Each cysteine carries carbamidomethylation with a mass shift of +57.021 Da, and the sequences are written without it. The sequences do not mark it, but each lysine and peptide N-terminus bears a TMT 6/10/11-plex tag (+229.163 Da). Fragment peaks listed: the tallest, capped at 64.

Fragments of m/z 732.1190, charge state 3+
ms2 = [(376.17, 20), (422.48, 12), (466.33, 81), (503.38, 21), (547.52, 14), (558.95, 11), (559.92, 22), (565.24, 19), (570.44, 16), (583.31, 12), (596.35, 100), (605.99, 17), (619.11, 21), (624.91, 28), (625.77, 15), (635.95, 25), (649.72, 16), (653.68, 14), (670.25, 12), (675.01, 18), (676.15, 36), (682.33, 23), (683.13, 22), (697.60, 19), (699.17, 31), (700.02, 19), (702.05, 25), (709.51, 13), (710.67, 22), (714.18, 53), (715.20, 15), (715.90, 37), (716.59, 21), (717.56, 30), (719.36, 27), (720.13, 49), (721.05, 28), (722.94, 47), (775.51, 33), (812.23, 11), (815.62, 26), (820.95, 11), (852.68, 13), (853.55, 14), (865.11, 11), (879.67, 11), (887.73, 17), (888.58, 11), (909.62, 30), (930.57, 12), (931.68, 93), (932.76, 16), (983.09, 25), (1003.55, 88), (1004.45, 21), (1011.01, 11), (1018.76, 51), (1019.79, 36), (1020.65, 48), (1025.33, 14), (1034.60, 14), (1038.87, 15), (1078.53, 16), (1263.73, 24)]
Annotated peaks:
376.17 → y1
466.33 → y4^2
558.95 → b8^2
565.24 → b3
596.35 → y6^2
710.67 → y8^2
716.59 → y2-NH3
775.51 → b5
815.62 → y10^2
909.62 → y12^2
931.68 → y4
932.76 → y4+i
1003.55 → b7
1004.45 → b7+i
1078.53 → y5
1263.73 → b9
Possible peptides:
1. FSTPILDLFPTKK [99%]
PTMs: only the fixed ones | Elemental formula: C97[13C]12H175N18[15N]3O25 | Calculated mass: 2193.3382 Da | Error: -1.4 ppm | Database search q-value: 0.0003

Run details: The sample material stems from Homo sapiens. The protease used was trypsin. How were the spectra acquired? On Orbitrap Fusion Lumos, using CID. The fragment scans are low resolution (about ±0.5 m/z).